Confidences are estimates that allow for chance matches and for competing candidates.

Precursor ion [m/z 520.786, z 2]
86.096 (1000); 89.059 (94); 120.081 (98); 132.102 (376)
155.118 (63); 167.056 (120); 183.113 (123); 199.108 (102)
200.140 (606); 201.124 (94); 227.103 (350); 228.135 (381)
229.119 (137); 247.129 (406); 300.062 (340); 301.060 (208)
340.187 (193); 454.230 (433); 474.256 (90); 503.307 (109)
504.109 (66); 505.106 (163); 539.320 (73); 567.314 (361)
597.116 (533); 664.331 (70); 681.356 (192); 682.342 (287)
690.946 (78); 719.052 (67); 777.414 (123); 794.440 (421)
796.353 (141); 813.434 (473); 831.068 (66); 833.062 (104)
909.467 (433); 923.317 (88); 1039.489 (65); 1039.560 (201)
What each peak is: imm L/I = 86.096, a2 = 200.140, y7 = 813.434, b8 = 909.467, b4 = 454.230, b7 = 794.440, y2 = 247.129, b2 = 228.135, y1 = 132.102, b5 = 567.314, PE internal = 227.103, PEINID internal = 682.342, LPE internal = 340.187, b6 = 681.356, y2-H2O = 229.119, b7-NH3 = 777.414, PE-CO internal = 199.108, y4 = 474.256, a5 = 539.320, b6-NH3 = 664.331
Peptide call: NLPEINIDL
How sure: 0.99
Mods: none
Matched intensity: 70%
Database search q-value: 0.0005
Protein: Cytoplasmic dynein 2 heavy chain 1 (DYNC2H1, Q8NCM8)
Measured neutral mass: 1039.557 Da
Stretches of unproven order: N1-L2, P3-E4

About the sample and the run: Taxonomy: Homo sapiens. Sample conditions: run type: fraction series; strain: SK-N-MC expressing HLA-A*02:01; material: cells; health: Ewing sarcoma; treatment: untreated; extract: HLA class I peptides (bb7.2 immunoprecipitation); fraction: 2. No protease was used to prepare these peptides. Source instrument: Orbitrap Fusion.